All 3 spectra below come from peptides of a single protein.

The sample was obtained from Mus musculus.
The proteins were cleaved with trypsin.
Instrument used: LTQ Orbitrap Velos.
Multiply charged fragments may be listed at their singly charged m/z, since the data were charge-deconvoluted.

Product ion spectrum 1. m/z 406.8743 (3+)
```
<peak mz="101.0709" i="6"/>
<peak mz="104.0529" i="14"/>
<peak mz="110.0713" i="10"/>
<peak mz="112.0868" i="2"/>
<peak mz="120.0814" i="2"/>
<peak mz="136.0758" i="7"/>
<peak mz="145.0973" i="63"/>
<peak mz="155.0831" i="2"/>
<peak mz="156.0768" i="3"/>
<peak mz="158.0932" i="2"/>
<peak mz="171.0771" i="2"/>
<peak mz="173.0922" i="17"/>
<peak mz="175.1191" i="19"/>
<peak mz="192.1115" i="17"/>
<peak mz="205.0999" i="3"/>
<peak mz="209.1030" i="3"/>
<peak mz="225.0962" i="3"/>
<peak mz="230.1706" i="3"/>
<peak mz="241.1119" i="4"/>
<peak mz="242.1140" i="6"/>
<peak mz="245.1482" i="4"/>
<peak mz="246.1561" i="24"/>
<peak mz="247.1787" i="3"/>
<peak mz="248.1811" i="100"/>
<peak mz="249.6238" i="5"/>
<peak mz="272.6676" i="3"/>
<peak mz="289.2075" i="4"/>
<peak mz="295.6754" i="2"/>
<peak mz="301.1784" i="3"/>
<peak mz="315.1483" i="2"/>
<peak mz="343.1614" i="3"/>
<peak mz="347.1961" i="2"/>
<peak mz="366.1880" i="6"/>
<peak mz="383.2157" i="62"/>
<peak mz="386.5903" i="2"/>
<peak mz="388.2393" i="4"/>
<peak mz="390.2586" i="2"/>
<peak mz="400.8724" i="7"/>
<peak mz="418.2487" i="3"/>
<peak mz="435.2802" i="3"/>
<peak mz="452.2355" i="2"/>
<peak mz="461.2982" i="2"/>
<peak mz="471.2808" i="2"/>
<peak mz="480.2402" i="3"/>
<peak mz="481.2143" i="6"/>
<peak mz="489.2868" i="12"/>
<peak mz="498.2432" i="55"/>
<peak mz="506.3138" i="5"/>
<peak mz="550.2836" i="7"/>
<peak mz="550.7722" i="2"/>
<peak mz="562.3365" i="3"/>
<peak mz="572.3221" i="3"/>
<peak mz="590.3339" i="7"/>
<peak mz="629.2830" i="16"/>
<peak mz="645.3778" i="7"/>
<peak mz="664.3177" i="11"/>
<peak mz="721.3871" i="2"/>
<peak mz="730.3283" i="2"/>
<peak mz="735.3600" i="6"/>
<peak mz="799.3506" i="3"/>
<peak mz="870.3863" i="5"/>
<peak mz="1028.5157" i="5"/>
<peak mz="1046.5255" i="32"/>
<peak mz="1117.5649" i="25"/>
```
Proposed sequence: (+229.16)-TASTMDHAR (0.99)
Labelled peaks:
y1 175.1191
y2 246.1561
y3 383.2157
y3++ 192.1115
y4 498.2432
y4++ 249.6238
y5 629.2830
y5++ 315.1483
y6 730.3283
b3 489.2868
b4 590.3339
y1-NH3 158.0932
y3-NH3 366.1880
y4-NH3 481.2143
y4-NH3++ 241.1119
y7-H2O 799.3506
y8-H2O 870.3863
b3-H2O 471.2808
b4-H2O 572.3221
a4 562.3365
prec-H2O+++ 400.8724
internal-HA 209.1030
imm(M) 104.0529
imm(H) 110.0713
imm(R-NH3) 112.0868
intact tag 230.1706

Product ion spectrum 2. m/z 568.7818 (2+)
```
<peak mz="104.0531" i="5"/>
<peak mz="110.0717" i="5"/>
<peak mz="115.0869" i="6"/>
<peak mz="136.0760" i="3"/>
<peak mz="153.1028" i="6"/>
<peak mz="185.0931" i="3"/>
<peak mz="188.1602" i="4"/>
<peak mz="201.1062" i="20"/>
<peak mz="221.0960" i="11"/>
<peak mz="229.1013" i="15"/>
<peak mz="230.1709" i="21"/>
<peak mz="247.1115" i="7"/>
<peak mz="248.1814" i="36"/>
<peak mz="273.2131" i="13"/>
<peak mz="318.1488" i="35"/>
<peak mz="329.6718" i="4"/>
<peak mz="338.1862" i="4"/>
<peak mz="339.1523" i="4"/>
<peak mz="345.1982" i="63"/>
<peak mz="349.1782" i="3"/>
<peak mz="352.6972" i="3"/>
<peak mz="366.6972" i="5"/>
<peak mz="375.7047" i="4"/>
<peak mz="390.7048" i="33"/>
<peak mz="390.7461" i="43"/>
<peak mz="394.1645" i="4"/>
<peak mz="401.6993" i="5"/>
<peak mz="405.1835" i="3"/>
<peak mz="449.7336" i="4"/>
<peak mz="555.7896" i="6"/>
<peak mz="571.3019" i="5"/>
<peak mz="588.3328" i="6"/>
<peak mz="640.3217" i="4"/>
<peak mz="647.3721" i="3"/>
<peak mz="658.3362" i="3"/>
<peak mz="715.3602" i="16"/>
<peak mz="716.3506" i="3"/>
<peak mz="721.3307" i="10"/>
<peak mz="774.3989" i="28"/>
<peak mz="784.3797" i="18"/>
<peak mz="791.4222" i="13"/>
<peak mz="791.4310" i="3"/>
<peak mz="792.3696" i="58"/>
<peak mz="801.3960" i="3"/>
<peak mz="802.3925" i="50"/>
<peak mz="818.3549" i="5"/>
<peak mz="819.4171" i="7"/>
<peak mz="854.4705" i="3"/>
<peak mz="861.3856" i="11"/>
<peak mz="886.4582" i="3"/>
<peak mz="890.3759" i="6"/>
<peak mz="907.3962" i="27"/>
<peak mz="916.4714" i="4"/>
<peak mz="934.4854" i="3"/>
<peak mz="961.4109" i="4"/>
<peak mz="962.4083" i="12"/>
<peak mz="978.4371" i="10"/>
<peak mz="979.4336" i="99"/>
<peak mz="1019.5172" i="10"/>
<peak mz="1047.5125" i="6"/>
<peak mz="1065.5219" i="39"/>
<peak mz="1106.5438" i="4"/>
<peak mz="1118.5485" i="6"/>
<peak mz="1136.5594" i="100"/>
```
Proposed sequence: (+229.16)-DSRSGSPMA (0.99)
Labelled peaks:
y2 221.0960
y3 318.1488
y4 405.1835
y8 792.3696
b1 345.1982
b3 588.3328
b4++ 338.1862
b5++ 366.6972
b6 819.4171
b7 916.4714
b8 1047.5125
b3-NH3 571.3019
b4-NH3 658.3362
b4-NH3++ 329.6718
b5-NH3 715.3602
b6-NH3 802.3925
b6-NH3++ 401.6993
b7-H2O++ 449.7336
a6 791.4222
a8 1019.5172
prec 1136.5594
imm(M) 104.0531
intact tag 230.1709

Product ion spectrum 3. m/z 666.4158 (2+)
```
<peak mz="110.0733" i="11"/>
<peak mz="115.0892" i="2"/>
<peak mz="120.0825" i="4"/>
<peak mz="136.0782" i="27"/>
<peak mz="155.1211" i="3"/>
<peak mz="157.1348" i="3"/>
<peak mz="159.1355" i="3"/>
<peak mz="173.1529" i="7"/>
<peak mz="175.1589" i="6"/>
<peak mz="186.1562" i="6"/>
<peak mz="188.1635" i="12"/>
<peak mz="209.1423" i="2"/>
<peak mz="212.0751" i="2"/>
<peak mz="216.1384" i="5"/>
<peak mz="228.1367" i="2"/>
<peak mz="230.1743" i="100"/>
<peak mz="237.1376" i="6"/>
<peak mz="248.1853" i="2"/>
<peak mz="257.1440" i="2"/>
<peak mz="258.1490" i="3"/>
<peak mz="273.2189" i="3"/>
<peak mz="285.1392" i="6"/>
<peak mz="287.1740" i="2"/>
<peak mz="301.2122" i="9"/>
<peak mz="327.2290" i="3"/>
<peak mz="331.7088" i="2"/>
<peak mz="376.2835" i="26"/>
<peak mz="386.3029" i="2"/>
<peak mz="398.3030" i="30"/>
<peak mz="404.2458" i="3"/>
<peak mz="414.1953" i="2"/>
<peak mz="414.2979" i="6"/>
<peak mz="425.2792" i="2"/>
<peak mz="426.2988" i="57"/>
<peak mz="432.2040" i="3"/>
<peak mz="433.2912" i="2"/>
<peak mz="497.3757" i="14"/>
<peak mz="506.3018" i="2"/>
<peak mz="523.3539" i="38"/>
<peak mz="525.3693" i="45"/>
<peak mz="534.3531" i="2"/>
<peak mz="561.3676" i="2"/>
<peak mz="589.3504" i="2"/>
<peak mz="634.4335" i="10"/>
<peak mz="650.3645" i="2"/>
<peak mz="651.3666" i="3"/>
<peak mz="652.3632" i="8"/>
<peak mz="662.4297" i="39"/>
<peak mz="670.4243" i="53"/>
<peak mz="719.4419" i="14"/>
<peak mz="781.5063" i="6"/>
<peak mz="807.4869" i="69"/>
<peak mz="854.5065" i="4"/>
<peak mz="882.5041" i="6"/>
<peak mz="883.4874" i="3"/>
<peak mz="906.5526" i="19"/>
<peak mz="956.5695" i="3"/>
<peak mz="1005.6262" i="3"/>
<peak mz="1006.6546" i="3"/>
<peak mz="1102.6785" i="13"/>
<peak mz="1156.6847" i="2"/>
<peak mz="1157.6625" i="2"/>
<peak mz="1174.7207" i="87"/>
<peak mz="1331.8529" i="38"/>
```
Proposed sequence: (+229.16)-PVVHFFK(+229.16) (0.99)
Labelled peaks:
y1 376.2835
y2 523.3539
y3 670.4243
y4 807.4869
y4++ 404.2458
y5 906.5526
y6 1005.6262
b1 327.2290
b2 426.2988
b3 525.3693
b4 662.4297
b6 956.5695
a2 398.3030
a3 497.3757
a4 634.4335
prec 1331.8529
internal-VH-CO 209.1423
internal-VH 237.1376
internal-HF-CO 257.1440
internal-HF 285.1392
imm(H) 110.0733
imm(F) 120.0825
intact tag 230.1743

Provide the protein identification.
Myelin basic protein (Mbp, P04370).

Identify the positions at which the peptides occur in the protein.
TASTMDHAR (149-157), PVVHFFK (216-222), DSRSGSPMA (240-248).

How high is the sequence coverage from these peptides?
That is 25 of 250 residues, so 10%.